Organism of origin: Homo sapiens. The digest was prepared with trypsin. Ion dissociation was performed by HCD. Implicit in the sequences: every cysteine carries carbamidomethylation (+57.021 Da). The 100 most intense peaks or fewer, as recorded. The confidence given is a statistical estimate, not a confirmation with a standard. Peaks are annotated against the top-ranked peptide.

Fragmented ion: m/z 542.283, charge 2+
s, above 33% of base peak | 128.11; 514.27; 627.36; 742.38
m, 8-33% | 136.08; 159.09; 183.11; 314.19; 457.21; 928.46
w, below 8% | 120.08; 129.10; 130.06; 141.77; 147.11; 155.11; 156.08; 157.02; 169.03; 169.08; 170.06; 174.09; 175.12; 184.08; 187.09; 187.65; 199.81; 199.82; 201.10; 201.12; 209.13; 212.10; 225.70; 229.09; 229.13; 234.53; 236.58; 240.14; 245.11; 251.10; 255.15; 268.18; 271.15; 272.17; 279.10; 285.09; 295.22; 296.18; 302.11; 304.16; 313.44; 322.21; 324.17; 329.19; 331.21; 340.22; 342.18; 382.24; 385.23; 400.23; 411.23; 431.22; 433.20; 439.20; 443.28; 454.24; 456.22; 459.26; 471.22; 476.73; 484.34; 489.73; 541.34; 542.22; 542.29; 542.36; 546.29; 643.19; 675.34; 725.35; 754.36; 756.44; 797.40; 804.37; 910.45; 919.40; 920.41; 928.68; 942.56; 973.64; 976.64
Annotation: {"175.12": "y1", "272.17": "y2", "400.23": "y3", "229.13": "y4++", "514.27": "y5", "627.36": "y6", "314.19": "y6++", "742.38": "y7", "928.46": "y8", "342.18": "b2", "457.21": "b3", "255.15": "y2-NH3", "725.35": "y7-NH3", "910.45": "y8-H2O", "456.22": "y8-NH3++", "324.17": "b2-H2O", "439.20": "b3-H2O", "128.11": "a1", "302.11": "internal WD", "159.09": "imm(W)"}
Proposed peptide: (ac)-LWDIGGQPR (prob. 50%); alternatively (ac)-IWDIGGQPR (prob. 50%)
The I/L forms fit the peaks equally well.